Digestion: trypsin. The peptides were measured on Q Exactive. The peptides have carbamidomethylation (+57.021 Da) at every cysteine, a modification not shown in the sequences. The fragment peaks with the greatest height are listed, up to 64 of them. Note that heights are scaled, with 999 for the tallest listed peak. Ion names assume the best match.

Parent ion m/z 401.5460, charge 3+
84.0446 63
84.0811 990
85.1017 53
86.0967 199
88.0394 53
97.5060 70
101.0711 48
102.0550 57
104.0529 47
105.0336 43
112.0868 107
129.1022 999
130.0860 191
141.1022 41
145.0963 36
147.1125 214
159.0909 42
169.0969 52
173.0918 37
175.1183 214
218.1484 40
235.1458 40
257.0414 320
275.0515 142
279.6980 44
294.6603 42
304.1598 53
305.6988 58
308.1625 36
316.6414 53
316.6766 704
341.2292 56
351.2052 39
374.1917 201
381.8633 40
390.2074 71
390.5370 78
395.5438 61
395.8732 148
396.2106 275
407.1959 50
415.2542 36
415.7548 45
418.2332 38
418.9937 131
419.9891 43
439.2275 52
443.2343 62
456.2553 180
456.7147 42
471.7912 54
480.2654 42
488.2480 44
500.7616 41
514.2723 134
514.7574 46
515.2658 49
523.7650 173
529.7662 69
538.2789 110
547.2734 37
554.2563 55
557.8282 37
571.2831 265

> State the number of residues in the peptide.
10 residues long.

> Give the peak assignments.
- y1+ +R, 175.12
- y2+ +E, 304.16
- y5++ +TAR, 316.68
- y6++ +D, 374.19
- y8++ +LD, 488.25
- y9++ +A, 523.77
- b3+ +RAL, 341.23
- b4+ +D, 456.26
- b5+ +D, 571.28
- b9++, 514.76
- y3-NH3+, 443.23
- y4-NH3+, 514.27
- y5-NH3++, 308.16
- b4-NH3+, 439.23
- b5-NH3+, 554.26
- prec-H2O+++, 395.54
- prec-NH3+++, 395.87
- Imm-E-H2O, 84.04
- Imm-L/I, 86.10
- Imm-D, 88.04
- Imm-E, 102.06
- Imm-R-NH3, 112.09

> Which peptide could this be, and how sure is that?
{"RALDDTARER": 0.99}

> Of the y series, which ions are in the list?
y1, y2, y5, y6, y8 and y9.